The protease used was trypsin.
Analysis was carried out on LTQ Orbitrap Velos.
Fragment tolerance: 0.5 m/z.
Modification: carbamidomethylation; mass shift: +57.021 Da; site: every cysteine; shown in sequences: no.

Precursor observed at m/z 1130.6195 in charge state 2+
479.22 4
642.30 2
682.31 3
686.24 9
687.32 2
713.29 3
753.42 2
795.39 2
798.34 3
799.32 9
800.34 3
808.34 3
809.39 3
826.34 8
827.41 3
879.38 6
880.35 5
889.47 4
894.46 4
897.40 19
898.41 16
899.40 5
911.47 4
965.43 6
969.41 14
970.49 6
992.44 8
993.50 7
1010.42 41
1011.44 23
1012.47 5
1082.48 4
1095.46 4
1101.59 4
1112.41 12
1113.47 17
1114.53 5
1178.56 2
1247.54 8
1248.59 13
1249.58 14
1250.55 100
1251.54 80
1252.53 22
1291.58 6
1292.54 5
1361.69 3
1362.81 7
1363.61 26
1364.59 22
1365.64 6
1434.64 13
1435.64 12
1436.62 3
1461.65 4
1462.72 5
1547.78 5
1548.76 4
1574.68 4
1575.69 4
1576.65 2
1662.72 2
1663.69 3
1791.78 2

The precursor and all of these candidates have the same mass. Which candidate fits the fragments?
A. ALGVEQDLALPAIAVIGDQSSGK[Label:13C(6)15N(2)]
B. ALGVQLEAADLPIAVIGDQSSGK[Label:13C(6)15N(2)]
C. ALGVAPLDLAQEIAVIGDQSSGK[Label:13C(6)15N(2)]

A. A count of matched b and y ions gives 21 for A, 14 for B and 12 for C.

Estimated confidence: 99%
Fragment matches: 1250.55: y13; 1251.54: y13 isotope; 1010.42: b10; 1363.61: y14; 1011.44: b10 isotope; 1364.59: y14 isotope; 897.40: b9; 898.41: y9; 969.41: y10; 1434.64: y15; 1435.64: y15 isotope; 686.24: y7; 799.32: y8; 992.44: b10-H2O; 826.34: b8; 1362.81: b14; 879.38: b9-H2O; 1291.58: b13; 970.49: y10 isotope; 1547.78: y16; 899.40: y9 isotope; 1292.54: b13 isotope; 1462.72: b15 isotope; 1461.65: b15; 1082.48: y11; 1548.76: y16 isotope; 1575.69: b16 isotope; 1574.68: b16; 713.29: b7; 827.41: b8 isotope; 808.34: b8-H2O; 682.31: y14++; 798.34: a8; 800.34: y8 isotope; 687.32: y7 isotope; 1178.56: b12; 1662.72: y17